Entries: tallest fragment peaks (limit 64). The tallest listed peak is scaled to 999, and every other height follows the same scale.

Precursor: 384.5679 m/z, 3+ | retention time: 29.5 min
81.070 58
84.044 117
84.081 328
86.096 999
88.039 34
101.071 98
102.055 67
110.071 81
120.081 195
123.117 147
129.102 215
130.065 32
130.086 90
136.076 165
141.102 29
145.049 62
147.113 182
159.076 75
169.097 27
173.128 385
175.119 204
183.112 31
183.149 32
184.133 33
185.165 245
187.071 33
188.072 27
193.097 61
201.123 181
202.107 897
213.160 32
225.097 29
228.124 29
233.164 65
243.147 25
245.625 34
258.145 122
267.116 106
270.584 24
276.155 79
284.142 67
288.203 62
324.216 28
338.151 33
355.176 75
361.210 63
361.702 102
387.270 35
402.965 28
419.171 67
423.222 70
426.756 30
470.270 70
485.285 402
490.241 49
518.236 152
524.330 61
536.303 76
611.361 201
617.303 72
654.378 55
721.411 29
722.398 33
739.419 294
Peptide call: VLSIQSHVIR (very strong)
Mods: none
Chemical formula: C51H90N16O14
Precursor error: -0.3 ppm
Cleavages seen: 8 of 9
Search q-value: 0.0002
From protein: Pyridoxal kinase (PDXK, O00764)
Precursor neutral mass: 1150.682 Da
Residues the ladder does not order: V1-L2
Fragment ions: {"y1": 175.119, "y2": 288.203, "y3": 387.270, "y4": 524.330, "y5": 611.361, "y6": 739.419, "y7^2": 426.756, "y8^2": 470.270, "b2": 213.160, "y6-H2O": 721.411, "y6-NH3": 722.398, "y6-H2O^2": 361.210, "y6-NH3^2": 361.702, "a2": 185.165, "Imm-Q-NH3": 84.044, "Imm-L/I": 86.096, "Imm-Q": 101.071, "Imm-H": 110.071}
Probably co-isolated: M(+15.99)RDVVLFEK, 3+, precursor 384.87. Ions: y1 147.113, y2 276.155, b3 419.171, y3 423.222, b4 518.236, b5 617.303

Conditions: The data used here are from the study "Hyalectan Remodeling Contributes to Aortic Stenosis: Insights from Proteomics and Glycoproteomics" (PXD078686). Sampled organism(s): Homo sapiens. Sample details: material: aortic valve leaflet; extract: 4 M guanidine hydrochloride extract (core matrisome), deglycosylated. The digest was prepared with trypsin. Instrument and fragmentation method: Q Exactive HF, HCD.